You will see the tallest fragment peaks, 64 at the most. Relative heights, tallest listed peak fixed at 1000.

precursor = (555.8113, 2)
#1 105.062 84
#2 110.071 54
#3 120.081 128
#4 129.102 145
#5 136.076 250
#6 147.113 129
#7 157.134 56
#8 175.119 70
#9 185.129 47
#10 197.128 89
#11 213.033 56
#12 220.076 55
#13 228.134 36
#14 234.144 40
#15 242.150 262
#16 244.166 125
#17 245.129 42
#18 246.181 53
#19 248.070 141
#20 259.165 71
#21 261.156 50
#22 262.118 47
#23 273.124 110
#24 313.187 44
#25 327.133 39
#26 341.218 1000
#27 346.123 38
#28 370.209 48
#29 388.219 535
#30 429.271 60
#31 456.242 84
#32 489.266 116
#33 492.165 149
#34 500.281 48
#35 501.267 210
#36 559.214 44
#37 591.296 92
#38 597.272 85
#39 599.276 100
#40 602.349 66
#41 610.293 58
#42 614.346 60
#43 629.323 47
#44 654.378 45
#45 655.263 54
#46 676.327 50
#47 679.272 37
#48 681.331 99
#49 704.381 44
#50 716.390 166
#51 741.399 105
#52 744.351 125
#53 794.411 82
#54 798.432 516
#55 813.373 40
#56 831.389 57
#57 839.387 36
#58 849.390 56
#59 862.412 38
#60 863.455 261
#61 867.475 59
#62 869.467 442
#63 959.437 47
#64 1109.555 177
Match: GALAGSVVDPPK (99%)
Theoretical neutral mass: 1109.6081 Da | Precursor mass error: -0.0 ppm | Intensity explained: 37% | Backbone bonds with an ion: 8 of 11 | Observed mass: 1109.608 Da
Peak identities:
| m/z | ion |
|---|---|
| 129.102 | y1-H2O |
| 147.113 | y1 |
| 242.150 | b3 |
| 244.166 | y2 |
| 313.187 | b4 |
| 341.218 | y3 |
| 370.209 | b5 |
| 456.242 | y4 |
| 654.378 | y6 |
| 798.432 | y8 |
| 869.467 | y9 |
Another precursor seems to contribute: TRLEEDSQLTEDVK/3 at m/z 554.94, with y2 246.181, b4 500.281, y5 591.296, b5 629.323, y6 704.381, b6 744.351, b7 831.389, b8 959.437

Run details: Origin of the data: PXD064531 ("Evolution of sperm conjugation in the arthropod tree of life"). The sample: organism: Cuerna striata; material: spermatostyles (pooled from several males); extract: SDS-PAGE gel slice, in-gel tryptic digest; fraction: gel slice 2. Protease: trypsin. Measurements were performed with Orbitrap Fusion Lumos as the instrument.